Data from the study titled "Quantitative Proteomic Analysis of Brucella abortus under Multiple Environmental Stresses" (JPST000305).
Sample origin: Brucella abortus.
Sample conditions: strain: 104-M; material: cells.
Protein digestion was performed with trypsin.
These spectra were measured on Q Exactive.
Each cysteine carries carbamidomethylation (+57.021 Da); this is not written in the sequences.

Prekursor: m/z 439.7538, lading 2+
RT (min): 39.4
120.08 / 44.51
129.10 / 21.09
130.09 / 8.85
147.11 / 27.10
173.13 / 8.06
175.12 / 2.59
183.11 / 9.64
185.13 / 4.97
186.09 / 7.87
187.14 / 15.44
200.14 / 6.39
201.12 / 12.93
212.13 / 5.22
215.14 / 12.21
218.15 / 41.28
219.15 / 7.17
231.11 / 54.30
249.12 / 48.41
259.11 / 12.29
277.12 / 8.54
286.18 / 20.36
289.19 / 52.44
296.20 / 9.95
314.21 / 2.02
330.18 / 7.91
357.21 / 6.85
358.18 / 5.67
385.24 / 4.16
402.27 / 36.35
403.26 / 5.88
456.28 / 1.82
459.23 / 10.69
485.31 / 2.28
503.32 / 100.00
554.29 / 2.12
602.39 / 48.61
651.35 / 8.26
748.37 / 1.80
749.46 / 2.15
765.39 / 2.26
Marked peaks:
m/z 147.11: y1 +K
m/z 218.15: y2 +A
m/z 289.19: y3 +A
m/z 402.27: y4 +L
m/z 503.32: y5 +T
m/z 602.39: y6 +V
m/z 749.46: y7 +F
m/z 277.12: b2 +EF
m/z 129.10: y1-H2O
m/z 130.09: y1-NH3
m/z 200.14: y2-H2O
m/z 201.12: y2-NH3
m/z 385.24: y4-NH3
m/z 485.31: y5-H2O
m/z 259.11: b2-H2O
m/z 358.18: b3-H2O
m/z 459.23: b4-H2O
m/z 249.12: a2
m/z 185.13: internal LA
m/z 187.14: internal TL-CO
m/z 215.14: internal TL
m/z 286.18: internal TLA
m/z 296.20: internal VTL-H2O
m/z 314.21: internal VTL
m/z 357.21: internal TLAA
m/z 120.08: Imm-F
Hits:
1. EFVTLAAK [99%]
Modified residues: none | Molecular formula: C41H67N9O12 | Monoisotopic mass: 877.4909 Da | Bond coverage: 7 of 7 | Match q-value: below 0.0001 | Source protein: GDP-mannose 4,6-dehydratase (gmd, Q57EK3) | Neutral mass: 877.493 Da | Order not shown by the fragments: none